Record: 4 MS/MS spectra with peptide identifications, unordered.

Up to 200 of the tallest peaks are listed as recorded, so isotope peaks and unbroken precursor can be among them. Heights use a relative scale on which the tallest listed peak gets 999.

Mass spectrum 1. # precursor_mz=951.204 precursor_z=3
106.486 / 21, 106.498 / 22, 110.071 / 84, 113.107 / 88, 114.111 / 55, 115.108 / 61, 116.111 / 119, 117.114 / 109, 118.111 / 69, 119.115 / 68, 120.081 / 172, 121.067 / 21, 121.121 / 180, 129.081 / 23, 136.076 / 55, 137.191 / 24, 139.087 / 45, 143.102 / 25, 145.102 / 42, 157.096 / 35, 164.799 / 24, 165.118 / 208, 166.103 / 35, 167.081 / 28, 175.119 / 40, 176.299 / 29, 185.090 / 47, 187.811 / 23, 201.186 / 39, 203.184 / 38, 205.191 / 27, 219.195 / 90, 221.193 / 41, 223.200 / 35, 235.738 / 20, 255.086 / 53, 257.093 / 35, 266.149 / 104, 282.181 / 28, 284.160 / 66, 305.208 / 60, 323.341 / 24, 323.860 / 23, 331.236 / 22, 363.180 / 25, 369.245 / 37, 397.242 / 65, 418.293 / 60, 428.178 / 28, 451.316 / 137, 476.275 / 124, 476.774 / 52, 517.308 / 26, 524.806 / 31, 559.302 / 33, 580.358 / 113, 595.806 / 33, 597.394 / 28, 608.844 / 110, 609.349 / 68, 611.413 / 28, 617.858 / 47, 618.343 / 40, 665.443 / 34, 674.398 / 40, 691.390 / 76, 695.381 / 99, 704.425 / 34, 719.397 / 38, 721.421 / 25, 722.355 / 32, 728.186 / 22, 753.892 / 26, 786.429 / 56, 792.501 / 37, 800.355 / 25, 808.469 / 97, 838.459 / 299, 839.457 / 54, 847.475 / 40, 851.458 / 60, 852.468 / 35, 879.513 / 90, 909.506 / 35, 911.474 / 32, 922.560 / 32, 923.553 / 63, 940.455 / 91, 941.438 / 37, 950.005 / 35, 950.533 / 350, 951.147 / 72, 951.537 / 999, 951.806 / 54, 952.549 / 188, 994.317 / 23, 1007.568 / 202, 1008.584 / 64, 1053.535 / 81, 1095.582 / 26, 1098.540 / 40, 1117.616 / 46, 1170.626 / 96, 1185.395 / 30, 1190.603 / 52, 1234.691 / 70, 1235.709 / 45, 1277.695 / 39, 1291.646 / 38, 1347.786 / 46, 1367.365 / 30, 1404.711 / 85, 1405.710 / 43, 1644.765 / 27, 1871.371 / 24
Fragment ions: [(113.11, "reporter ion"), (114.11, "reporter ion"), (115.11, "reporter ion"), (116.11, "reporter ion"), (117.11, "reporter ion"), (118.11, "reporter ion"), (119.12, "reporter ion"), (121.12, "reporter ion"), (136.08, "Imm-Y"), (266.15, "int(PSV-H2O)"), (284.16, "int(PSV)"), (397.24, "int(IPSV)"), (451.32, "y1"), (580.36, "y2"), (691.39, "b4"), (695.38, "y3"), (808.47, "y4"), (838.46, "b5"), (839.46, "b5 isotope"), (879.51, "y5"), (1007.57, "y7"), (1117.62, "b8-H2O"), (1170.63, "y8"), (1234.69, "b9"), (1347.79, "b10"), (1404.71, "y10"), (1405.71, "y10 isotope")]
Assignment: [+304.2054]-GDTIFIPSVLVSFYGAALDEK[+304.2054] as its M+1 isotope, 0.99
Molecular formula: C119[13C]14H208N28[15N]2O38
Theoretical neutral mass: 2849.5676 Da
Intensity explained: 33%

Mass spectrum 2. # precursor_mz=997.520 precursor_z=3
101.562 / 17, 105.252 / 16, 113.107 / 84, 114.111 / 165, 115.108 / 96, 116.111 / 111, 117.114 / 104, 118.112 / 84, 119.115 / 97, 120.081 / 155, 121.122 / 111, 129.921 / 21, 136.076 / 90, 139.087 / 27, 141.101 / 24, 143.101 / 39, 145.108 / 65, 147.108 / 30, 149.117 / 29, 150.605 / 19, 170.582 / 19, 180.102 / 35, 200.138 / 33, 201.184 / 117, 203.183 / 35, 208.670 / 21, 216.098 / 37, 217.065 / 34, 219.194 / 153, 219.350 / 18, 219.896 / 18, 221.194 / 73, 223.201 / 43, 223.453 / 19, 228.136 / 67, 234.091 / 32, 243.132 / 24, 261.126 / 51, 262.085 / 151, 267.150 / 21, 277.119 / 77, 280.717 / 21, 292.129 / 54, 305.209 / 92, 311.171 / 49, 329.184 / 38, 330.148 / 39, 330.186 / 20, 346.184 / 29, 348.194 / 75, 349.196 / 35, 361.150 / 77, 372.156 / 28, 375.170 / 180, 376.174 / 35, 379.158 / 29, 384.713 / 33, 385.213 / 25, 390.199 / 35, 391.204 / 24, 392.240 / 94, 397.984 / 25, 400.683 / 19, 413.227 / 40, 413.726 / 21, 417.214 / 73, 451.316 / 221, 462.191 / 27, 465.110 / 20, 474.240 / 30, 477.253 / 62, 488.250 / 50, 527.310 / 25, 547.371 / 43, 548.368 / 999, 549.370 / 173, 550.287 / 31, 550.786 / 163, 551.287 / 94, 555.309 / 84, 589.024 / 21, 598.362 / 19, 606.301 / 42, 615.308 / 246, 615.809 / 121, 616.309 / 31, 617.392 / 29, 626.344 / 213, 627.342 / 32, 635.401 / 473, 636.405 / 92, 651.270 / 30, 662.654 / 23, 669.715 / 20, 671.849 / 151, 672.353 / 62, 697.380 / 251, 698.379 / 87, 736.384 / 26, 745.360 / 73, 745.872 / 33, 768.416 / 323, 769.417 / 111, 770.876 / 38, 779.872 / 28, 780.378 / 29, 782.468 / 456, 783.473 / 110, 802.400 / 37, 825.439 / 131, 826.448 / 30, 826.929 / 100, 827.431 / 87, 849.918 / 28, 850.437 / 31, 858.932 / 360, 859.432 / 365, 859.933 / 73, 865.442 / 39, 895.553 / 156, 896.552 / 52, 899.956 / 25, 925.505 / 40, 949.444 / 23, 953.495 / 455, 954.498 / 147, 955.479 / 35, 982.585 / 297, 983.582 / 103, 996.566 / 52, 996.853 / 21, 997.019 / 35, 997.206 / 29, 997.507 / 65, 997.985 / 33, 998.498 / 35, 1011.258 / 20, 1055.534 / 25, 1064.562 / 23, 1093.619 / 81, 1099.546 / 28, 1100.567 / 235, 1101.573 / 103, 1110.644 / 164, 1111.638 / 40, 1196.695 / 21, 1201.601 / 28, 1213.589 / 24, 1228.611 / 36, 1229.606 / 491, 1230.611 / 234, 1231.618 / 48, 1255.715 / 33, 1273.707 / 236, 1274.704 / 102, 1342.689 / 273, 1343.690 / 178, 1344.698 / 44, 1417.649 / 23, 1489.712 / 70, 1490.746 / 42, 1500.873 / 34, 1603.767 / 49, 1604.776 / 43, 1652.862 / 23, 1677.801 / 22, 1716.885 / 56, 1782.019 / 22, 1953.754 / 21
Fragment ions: [(113.11, "reporter ion"), (114.11, "reporter ion"), (115.11, "reporter ion"), (116.11, "reporter ion"), (117.11, "reporter ion"), (118.11, "reporter ion"), (119.12, "reporter ion"), (121.12, "reporter ion"), (136.08, "Imm-Y"), (216.10, "int(QS)"), (234.09, "int(M[+15.9949]N-CO)"), (243.13, "int(EL)"), (261.13, "int(LM[+15.9949])"), (262.09, "int(M[+15.9949]N)"), (277.12, "int(FE)"), (292.13, "int(YQ)"), (305.21, "intact tag"), (361.15, "int(YQS-H2O)"), (375.17, "int(LM[+15.9949]N)"), (376.17, "int(LM[+15.9949]N) isotope"), (379.16, "int(YQS)"), (390.20, "int(FEL)"), (392.24, "b1"), (451.32, "y1"), (488.25, "int(LM[+15.9949]NL)"), (527.31, "a2"), (548.37, "y2"), (549.37, "y2 isotope"), (555.31, "b2"), (617.39, "y3-H2O"), (626.34, "b3"), (627.34, "b3 isotope"), (635.40, "y3"), (636.41, "y3 isotope"), (697.38, "b4"), (698.38, "b4 isotope"), (768.42, "b5"), (769.42, "b5 isotope"), (782.47, "y4"), (783.47, "y4 isotope"), (825.44, "b6"), (826.45, "b6 isotope"), (895.55, "y5"), (896.55, "y5 isotope"), (925.51, "a7"), (953.50, "b7"), (954.50, "b7 isotope"), (982.59, "y6"), (983.58, "y6 isotope"), (1093.62, "y7-NH3"), (1100.57, "b8"), (1101.57, "b8 isotope"), (1110.64, "y7"), (1111.64, "y7 isotope"), (1229.61, "b9"), (1230.61, "b9 isotope"), (1231.62, "b9 2nd isotope"), (1273.71, "y8"), (1274.70, "y8 isotope"), (1342.69, "b10"), (1343.69, "b10 isotope"), (1344.70, "b10 2nd isotope"), (1489.71, "b11"), (1603.77, "b12"), (1604.78, "b12 isotope"), (1652.86, "b13-CH4SO")]
Assignment: [+304.2054]-SYAAAGQFELM[+15.9949]NLYQSLFSPK[+304.2054] as its M+1 isotope, 0.99
Molecular formula: C123[13C]14H209N31[15N]2O39S
Theoretical neutral mass: 2988.5517 Da
Intensity explained: 65%

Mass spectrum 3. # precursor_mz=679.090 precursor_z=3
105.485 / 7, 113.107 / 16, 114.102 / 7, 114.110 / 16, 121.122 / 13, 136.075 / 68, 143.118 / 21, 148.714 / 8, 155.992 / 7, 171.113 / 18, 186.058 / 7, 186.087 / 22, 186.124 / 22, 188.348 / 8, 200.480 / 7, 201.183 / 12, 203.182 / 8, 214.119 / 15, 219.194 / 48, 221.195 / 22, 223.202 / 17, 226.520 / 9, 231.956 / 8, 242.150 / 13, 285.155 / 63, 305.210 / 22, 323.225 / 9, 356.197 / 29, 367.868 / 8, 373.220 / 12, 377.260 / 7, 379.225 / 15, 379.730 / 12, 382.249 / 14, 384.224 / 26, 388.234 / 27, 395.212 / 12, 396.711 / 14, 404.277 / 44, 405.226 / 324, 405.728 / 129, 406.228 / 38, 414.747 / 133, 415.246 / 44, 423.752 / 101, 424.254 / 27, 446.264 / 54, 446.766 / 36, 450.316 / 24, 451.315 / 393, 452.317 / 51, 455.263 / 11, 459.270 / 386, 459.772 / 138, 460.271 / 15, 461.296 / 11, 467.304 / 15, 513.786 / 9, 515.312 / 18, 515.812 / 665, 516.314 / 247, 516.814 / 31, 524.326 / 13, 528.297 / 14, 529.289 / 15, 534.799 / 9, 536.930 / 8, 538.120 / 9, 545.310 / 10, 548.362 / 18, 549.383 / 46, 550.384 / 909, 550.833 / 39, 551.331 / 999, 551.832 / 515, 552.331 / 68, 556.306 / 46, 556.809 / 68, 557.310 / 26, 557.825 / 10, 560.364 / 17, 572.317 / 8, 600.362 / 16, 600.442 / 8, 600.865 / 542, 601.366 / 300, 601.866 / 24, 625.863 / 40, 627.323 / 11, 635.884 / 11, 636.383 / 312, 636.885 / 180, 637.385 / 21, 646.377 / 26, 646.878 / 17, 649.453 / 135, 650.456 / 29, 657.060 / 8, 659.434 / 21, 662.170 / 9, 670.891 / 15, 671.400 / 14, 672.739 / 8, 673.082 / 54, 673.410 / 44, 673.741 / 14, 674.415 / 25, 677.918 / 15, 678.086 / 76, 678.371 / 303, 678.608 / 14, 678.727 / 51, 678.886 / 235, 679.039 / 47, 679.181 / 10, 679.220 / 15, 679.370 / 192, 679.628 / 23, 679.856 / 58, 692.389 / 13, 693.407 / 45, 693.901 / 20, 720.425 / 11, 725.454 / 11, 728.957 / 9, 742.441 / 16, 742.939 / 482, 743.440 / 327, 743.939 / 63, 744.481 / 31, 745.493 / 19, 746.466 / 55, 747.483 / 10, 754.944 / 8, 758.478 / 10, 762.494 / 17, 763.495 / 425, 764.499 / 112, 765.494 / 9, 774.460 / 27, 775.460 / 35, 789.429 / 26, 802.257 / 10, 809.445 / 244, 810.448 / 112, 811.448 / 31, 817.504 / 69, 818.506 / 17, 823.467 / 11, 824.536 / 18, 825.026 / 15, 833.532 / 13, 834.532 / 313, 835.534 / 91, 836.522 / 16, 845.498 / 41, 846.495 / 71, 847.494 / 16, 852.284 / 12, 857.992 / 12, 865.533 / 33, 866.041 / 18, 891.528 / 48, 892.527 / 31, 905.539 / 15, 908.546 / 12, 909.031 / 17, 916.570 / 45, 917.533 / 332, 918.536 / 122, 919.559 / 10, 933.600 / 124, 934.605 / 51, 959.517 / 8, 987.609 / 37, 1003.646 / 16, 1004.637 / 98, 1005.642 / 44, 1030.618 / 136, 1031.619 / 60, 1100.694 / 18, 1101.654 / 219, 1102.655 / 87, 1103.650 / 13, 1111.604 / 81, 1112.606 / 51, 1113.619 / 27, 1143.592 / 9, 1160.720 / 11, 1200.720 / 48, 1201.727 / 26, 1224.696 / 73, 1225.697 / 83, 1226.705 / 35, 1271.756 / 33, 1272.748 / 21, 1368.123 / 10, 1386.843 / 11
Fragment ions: [(113.11, "reporter ion"), (114.10, "reporter ion"), (114.11, "reporter ion"), (121.12, "reporter ion"), (242.15, "int(AVA)"), (285.16, "int(VAN)"), (305.21, "intact tag"), (382.25, "y4^2"), (384.22, "int(VANV)"), (404.28, "b1"), (451.32, "y1"), (452.32, "y1 isotope"), (461.30, "b2"), (467.30, "y6^2"), (550.38, "y2"), (649.45, "y3"), (650.46, "y3 isotope"), (673.08, "precursor-NH3^3"), (746.47, "y4-NH3"), (763.50, "y4"), (764.50, "y4 isotope"), (775.46, "b5"), (817.50, "y5-NH3"), (818.51, "a6"), (834.53, "y5"), (835.53, "y5 isotope"), (846.50, "b6"), (847.49, "b6 isotope"), (916.57, "y6-NH3"), (917.53, "b7"), (918.54, "b7 isotope"), (933.60, "y6"), (934.61, "y6 isotope"), (987.61, "y7-NH3"), (1004.64, "y7"), (1005.64, "y7 isotope"), (1030.62, "b8"), (1031.62, "b8 isotope"), (1100.69, "y8-NH3"), (1101.65, "b9"), (1102.66, "b9 isotope"), (1103.65, "b9 2nd isotope"), (1200.72, "b10"), (1201.73, "b10 isotope"), (1271.76, "b11")]
Assignment: [+304.2054]-VGNVTAAIAVANVVK[+304.2054] as its M+1 isotope, 0.99
Molecular formula: C77[13C]14H160N24[15N]2O25
Theoretical neutral mass: 2033.2458 Da
Intensity explained: 31%

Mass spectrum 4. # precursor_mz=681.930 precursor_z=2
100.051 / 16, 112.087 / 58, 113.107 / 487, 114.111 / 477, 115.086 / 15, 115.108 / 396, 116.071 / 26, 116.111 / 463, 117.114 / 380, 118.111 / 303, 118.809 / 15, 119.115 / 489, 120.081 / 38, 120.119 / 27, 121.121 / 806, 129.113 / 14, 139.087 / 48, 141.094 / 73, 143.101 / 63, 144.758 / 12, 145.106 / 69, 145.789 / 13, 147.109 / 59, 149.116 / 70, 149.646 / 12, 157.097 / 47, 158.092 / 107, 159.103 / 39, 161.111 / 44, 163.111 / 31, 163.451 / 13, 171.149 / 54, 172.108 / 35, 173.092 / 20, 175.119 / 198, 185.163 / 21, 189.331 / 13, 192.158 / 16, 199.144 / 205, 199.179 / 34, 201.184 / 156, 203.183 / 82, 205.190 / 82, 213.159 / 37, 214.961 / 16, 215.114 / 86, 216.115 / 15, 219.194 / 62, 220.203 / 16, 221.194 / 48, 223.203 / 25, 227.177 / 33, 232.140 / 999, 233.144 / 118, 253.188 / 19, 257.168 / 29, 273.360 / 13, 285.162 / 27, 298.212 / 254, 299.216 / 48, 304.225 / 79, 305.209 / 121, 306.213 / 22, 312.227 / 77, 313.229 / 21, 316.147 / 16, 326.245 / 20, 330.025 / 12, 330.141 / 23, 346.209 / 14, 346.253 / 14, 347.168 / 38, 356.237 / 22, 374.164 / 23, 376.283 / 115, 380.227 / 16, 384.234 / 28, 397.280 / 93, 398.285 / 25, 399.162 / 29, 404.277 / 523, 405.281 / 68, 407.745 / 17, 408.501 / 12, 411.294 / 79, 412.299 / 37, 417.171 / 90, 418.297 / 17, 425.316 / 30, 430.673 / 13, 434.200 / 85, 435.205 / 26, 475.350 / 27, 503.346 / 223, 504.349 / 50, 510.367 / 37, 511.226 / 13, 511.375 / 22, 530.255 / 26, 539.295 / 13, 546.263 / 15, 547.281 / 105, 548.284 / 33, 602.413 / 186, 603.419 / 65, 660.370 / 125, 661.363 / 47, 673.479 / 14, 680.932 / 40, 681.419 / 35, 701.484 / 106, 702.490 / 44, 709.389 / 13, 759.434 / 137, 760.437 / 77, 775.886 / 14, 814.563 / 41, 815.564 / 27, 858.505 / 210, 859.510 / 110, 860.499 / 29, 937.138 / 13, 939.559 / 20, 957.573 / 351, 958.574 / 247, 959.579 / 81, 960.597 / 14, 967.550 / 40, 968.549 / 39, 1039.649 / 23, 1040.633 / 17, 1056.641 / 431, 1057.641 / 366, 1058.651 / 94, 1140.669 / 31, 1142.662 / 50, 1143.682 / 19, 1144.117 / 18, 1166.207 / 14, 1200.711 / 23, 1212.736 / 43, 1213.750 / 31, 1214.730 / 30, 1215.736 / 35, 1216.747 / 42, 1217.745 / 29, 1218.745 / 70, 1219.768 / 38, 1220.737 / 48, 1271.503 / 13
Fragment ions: [(112.09, "Imm-R-NH3"), (113.11, "reporter ion"), (114.11, "reporter ion"), (115.11, "reporter ion"), (116.11, "reporter ion"), (117.11, "reporter ion"), (118.11, "reporter ion"), (119.12, "reporter ion"), (120.12, "reporter ion"), (121.12, "reporter ion"), (129.11, "Imm-R"), (158.09, "y1-NH3"), (171.15, "int(VV-CO)"), (175.12, "y1"), (185.16, "int(VL-CO)"), (199.14, "int(VV)"), (199.18, "int(LI-CO)"), (213.16, "int(VL)"), (215.11, "y2-NH3"), (216.12, "y2-NH3 isotope"), (227.18, "int(LI)"), (232.14, "y2"), (233.14, "y2 isotope"), (298.21, "int(VVV)"), (299.22, "int(VVV) isotope"), (312.23, "int(VVL)"), (313.23, "int(VVL) isotope"), (316.15, "int(ISD)"), (326.25, "int(VLI)"), (330.14, "y3-NH3"), (347.17, "y3"), (376.28, "a1"), (380.23, "y7^2"), (404.28, "b1"), (405.28, "b1 isotope"), (411.29, "int(VVVL)"), (412.30, "int(VVVL) isotope"), (417.17, "y4-NH3"), (434.20, "y4"), (435.21, "y4 isotope"), (475.35, "a2"), (503.35, "b2"), (504.35, "b2 isotope"), (530.26, "y5-NH3"), (547.28, "y5"), (548.28, "y5 isotope"), (602.41, "b3"), (603.42, "b3 isotope"), (660.37, "y6"), (701.48, "b4"), (702.49, "b4 isotope"), (759.43, "y7"), (760.44, "y7 isotope"), (814.56, "b5"), (815.56, "b5 isotope"), (858.51, "y8"), (859.51, "y8 isotope"), (939.56, "y9-H2O"), (957.57, "y9"), (958.57, "y9 isotope"), (959.58, "y9 2nd isotope")]
Assignment: [+304.2054]-VVVVLISDGR as its M+2 isotope, 0.99
Molecular formula: C54[13C]7H109N16[15N]O17
Theoretical neutral mass: 1359.8393 Da
Intensity explained: 72%

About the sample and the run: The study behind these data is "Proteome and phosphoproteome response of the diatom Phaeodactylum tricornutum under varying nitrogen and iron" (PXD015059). Sample origin: Phaeodactylum tricornutum. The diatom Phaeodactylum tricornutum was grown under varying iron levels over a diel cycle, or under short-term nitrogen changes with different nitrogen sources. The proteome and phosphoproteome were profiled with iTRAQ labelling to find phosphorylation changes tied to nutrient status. The protease used was trypsin. Spectrometer: LTQ Orbitrap Velos.